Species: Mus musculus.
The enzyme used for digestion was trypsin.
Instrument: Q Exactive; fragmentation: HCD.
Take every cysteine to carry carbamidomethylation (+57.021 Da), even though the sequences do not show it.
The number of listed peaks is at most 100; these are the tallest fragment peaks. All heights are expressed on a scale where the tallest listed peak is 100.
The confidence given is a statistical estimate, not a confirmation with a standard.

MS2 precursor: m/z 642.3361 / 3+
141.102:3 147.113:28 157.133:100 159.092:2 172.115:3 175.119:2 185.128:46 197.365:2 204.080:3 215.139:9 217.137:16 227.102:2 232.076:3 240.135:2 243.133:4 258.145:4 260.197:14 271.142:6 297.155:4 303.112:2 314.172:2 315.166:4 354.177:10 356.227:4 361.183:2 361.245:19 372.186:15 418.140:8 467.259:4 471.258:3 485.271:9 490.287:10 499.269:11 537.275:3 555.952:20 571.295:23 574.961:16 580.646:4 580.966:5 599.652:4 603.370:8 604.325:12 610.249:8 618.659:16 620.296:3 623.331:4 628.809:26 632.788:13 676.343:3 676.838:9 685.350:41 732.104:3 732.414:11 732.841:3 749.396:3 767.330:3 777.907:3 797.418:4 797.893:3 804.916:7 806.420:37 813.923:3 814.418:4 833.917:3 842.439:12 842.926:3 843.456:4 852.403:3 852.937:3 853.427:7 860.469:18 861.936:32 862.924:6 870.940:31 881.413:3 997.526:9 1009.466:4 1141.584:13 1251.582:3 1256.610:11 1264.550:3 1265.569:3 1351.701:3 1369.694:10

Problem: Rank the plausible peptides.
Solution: ALEK(gg)LDGSHQELETLK
How sure: very strong

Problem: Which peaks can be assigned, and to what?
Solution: 147.11 (y1), 157.13 (a2), 185.13 (b2), 215.14 (TL internal), 243.13 (LE internal), 260.20 (y2), 314.17 (b3), 354.18 (EK(gg)-H2O internal), 356.23 (K(gg)L internal), 361.25 (y3), 372.19 (EK(gg) internal), 467.26 (LEK(gg)-H2O internal), 471.26 (K(gg)LD internal), 485.27 (LEK(gg) internal), 490.29 (y4), 499.27 (y8++), 571.30 (y10++), 580.97 (y14+++), 603.37 (y5), 618.66 (y15+++), 620.30 (y11-NH3++), 628.81 (y11++), 676.34 (y12-H2O++), 676.84 (y12-NH3++), 685.35 (y12++), 732.41 (y6), 797.42 (y13-H2O++), 806.42 (y13++), 860.47 (y7), 861.94 (y14-H2O++), 870.94 (y14++), 997.53 (y8), 1141.58 (y10), 1256.61 (y11), 1369.69 (y12)